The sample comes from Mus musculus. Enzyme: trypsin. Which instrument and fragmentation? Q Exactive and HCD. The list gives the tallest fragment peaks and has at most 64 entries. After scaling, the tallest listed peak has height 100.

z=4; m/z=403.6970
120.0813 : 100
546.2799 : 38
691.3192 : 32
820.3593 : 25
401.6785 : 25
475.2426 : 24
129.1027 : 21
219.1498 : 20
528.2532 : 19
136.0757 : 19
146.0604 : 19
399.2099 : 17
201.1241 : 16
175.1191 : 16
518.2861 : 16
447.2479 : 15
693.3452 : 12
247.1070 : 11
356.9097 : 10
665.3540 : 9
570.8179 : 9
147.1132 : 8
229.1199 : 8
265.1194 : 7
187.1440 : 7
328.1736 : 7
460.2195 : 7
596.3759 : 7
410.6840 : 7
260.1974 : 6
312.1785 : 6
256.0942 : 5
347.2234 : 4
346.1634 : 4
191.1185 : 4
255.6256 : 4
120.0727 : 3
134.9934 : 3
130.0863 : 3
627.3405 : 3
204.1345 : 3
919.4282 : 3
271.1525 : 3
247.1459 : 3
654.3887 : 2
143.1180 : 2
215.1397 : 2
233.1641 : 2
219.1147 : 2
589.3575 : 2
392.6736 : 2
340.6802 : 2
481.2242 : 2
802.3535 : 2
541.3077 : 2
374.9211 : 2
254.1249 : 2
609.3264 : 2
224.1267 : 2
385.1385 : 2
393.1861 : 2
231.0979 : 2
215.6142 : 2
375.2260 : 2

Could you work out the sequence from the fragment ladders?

For the precursor at m/z 403.6970 in charge state 4+, the neutral mass is 1610.759 Da.

y ions: C-terminus first, starting mass water plus a proton (19.018):
y1 175.1191: +156.1013 = R
y2 312.1785: +137.0594 = H
y3 399.2099: +87.0314 = S
y4 528.2532: +129.0433 = E
y5 691.3192: +163.0660 = Y
y6 820.3593: +129.0401 = E
y7 919.4282: +99.0689 = V
Step from the final y ion to the whole peptide (MH+): 692.34 = an unread stretch

b ions in order from the N-terminus, measured from a proton (1.007):
b2 271.1525: +270.1452 = possibly N + R (order not shown)
b3 328.1736: +57.0211 = G
b4 475.2426: +147.0690 = F
b5 546.2799: +71.0373 = A
b6 693.3452: +147.0653 = F

So far the sequence reads {270.1452}GFAFVEYESHR, with masses in place of the unread parts.

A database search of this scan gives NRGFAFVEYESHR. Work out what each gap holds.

270.1452: NR, 270.144 by calculation
The peptide's calculated mass is 1610.759 Da.

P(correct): 99%
Assignments: imm(F) (120.0813); b5 (546.2799); y5 (691.3192); y6 (820.3593); y6-H2O^2+ (401.6785); b4 (475.2426); int. FV-CO (219.1498); y4 (528.2532); imm(Y) (136.0757); y3 (399.2099); y1 (175.1191); a5 (518.2861); a4 (447.2479); b6 (693.3452); a6 (665.3540); b4-H2O^2+ (229.1199); b3 (328.1736); y7^2+ (460.2195); y6^2+ (410.6840); y2 (312.1785); y5^2+ (346.1634); int. FA-CO (191.1185); y4-H2O^2+ (255.6256); y7 (919.4282); b2 (271.1525); int. FV (247.1459); int. FA (219.1147); y6-H2O (802.3535); b2-NH3 (254.1249)